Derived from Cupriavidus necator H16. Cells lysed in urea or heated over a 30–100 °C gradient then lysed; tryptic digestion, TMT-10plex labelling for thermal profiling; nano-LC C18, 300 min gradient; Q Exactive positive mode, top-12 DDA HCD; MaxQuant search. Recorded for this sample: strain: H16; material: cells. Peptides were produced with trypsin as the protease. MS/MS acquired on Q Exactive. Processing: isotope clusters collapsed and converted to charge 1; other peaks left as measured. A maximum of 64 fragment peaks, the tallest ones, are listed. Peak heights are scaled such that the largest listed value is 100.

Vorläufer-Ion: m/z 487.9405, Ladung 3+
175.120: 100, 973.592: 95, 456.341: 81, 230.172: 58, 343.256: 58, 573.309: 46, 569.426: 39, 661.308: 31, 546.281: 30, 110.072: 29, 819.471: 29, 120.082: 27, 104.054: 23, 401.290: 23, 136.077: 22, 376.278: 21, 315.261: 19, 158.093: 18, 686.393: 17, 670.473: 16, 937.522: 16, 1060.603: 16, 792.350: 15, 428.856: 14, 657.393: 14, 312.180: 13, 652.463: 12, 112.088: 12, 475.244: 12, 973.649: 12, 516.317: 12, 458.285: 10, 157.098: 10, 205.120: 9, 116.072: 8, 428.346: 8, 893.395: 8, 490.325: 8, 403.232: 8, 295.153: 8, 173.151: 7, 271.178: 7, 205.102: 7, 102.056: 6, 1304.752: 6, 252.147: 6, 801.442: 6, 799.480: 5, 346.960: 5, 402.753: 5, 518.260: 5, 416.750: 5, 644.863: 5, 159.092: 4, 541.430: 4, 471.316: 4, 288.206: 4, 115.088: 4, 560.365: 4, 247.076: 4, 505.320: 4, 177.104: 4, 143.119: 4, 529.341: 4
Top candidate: [TMT6plex]-LLITMDAYHR
Est. probability: 99%
Modified residues: a TMT 6/10/11-plex tag on the N-terminus
Calculated monoisotopic mass: 1460.8013 Da
Matched intensity: 55%
Matched peaks: y1+ (175.12), b2+ (456.34), tag ion (230.17), b1+ (343.26), b3+ (569.43), y5+ (661.31), y4+ (546.28), immonium H (110.07), immonium M (104.05), immonium Y (136.08), a1+ (315.26), y1-NH3+ (158.09), b4+ (670.47), y6+ (792.35), y2+ (312.18), b4-H2O+ (652.46), immonium R-NH3 (112.09), y3+ (475.24), a2+ (428.35), y7+ (893.40), y2-NH3+ (295.15), a3+ (541.43), int(MD) (247.08)